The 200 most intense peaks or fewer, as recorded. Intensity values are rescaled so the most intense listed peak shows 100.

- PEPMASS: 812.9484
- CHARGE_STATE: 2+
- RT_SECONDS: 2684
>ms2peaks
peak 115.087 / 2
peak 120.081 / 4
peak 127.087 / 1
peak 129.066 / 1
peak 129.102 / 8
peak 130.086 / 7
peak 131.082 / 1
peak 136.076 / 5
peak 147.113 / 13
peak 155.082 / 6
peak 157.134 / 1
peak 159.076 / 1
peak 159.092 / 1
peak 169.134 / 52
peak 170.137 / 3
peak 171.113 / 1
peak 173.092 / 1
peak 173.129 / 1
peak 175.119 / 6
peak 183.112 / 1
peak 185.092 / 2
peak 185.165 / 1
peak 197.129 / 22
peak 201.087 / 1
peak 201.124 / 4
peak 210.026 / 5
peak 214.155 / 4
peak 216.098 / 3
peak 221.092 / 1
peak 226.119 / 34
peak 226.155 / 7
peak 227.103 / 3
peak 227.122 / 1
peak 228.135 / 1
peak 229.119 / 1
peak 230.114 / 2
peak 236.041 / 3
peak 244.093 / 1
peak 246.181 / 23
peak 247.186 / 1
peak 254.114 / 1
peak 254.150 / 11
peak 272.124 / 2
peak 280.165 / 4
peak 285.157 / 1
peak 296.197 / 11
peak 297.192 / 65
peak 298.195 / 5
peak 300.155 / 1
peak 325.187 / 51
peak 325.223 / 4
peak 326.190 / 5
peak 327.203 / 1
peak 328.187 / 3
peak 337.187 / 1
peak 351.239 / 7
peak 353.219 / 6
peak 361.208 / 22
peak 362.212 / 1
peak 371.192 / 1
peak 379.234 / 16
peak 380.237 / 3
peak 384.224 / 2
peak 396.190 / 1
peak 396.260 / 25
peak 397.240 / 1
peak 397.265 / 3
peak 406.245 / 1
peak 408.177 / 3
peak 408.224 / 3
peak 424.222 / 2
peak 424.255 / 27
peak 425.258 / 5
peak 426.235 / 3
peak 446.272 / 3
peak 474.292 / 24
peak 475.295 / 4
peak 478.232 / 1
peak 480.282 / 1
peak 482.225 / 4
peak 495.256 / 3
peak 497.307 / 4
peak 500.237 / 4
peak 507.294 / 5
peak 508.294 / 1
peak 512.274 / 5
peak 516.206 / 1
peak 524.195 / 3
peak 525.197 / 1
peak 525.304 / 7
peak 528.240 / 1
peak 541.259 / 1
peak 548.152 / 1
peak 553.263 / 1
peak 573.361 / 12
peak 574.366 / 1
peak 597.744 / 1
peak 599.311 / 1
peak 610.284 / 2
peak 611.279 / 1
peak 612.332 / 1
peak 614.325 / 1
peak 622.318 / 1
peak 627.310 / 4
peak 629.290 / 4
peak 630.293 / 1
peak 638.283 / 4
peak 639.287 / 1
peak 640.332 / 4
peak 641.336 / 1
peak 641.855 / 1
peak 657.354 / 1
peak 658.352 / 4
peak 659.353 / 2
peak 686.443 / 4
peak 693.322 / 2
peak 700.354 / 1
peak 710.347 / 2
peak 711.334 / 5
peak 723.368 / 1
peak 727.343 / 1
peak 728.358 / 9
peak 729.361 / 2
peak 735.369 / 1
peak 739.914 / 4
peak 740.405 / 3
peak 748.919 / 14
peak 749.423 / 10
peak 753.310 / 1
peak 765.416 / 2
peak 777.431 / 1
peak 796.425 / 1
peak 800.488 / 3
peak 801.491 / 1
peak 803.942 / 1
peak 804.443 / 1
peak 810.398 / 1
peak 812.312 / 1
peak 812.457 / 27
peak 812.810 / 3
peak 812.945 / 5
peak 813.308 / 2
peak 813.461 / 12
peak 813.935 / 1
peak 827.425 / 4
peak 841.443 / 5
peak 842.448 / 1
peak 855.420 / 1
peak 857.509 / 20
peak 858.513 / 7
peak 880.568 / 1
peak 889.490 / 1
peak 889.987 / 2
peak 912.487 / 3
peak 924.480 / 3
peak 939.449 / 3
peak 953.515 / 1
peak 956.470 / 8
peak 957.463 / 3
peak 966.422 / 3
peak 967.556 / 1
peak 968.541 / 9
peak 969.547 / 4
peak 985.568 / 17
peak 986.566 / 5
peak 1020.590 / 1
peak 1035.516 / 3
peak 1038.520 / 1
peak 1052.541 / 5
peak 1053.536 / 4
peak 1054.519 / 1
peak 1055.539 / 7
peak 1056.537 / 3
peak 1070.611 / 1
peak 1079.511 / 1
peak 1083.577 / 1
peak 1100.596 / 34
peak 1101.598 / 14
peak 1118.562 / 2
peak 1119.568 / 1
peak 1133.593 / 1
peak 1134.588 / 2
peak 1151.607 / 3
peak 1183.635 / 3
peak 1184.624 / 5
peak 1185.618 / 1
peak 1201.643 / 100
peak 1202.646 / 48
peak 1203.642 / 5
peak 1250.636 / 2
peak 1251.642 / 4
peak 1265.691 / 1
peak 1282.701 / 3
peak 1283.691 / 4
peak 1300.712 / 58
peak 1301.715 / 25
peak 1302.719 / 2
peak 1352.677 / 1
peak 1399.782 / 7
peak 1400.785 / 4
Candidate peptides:
  AGPVVTDQGNLVIDVK [almost certain]
Modifications: none; Molecular formula: C71H121N19O24; Matched intensity: 76%; Cleavages seen: 15 of 15; Protein: Ribose-5-phosphate isomerase A (rpiA, Q55766); Taxon: Synechocystis sp.
Annotated peaks:
mz,ion
147.113,y_1
246.181,y_2
361.208,y_3
474.292,y_4
573.361,y_5
686.443,y_6
800.488,y_7
857.509,y_8
985.568,y_9
1100.596,y_10
1201.643,y_11
1300.712,y_12
1399.782,y_13
748.919,y_14(2+)
777.431,y_15(2+)
129.066,b_2
226.119,b_3
325.187,b_4
424.255,b_5
525.304,b_6
640.332,b_7
939.449,b_10
1052.541,b_11
1151.607,b_12
129.102,y_1-18
130.086,y_1-17
967.556,y_9-18
968.541,y_9-17
1083.577,y_10-17
1183.635,y_11-18
1184.624,y_11-17
1282.701,y_12-18
1283.691,y_12-17
641.855,y_12-18(2+)
739.914,y_14-18(2+)
740.405,y_14-17(2+)
406.245,b_5-18
507.294,b_6-18
622.318,b_7-18
1035.516,b_11-17
1133.593,b_12-18
1134.588,b_12-17
297.192,a_4
396.260,a_5
497.307,a_6
612.332,a_7
803.942,precursor-18(2+)
812.945,precursor(2+)
127.087,int GP-28
155.082,int GP
169.134,int PV-28
173.129,int VT-28
183.112,int VT-18
197.129,int PV
201.124,int VT
216.098,int DQ-28
228.135,int NL
229.119,int ID
244.093,int DQ
254.150,int GPV
285.157,int GNL
296.197,int PVV
327.203,int NLV
328.187,int VID
353.219,int GPVV
384.224,int GNLV
512.274,int PVVTD
170.137,int PV-28 13C
227.122,b_3 13C
247.186,y_2 13C
298.195,a_4 13C
326.190,b_4 13C
362.212,y_3 13C
397.265,a_5 13C
425.258,b_5 13C
475.295,y_4 13C
508.294,b_6-18 13C
574.366,y_5 13C
641.336,b_7 13C
749.423,y_14(2+) 13C
801.491,y_7 13C
804.443,precursor-18(2+) 13C
858.513,y_8 13C
969.547,y_9-17 13C
986.566,y_9 13C
1053.536,b_11 13C
1101.598,y_10 13C
1185.618,y_11-17 13C
1202.646,y_11 13C
1203.642,y_11 13C2
1301.715,y_12 13C
1302.719,y_12 13C2
1400.785,y_13 13C

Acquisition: Sample organism: Synechocystis sp. PCC 6803 substr. GT-I. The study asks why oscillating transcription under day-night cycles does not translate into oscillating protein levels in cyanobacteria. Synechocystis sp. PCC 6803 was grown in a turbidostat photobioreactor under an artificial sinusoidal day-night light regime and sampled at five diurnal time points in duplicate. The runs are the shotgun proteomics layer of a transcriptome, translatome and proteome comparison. Sample conditions: strain: PCC 6803 substrain GT-I; material: cells; medium: BG-11; setting: turbidostat photobioreactor, artificial day-night light regime, 7% CO2. Peptides were produced with trypsin as the protease. Acquisition: HCD on Q Exactive HF.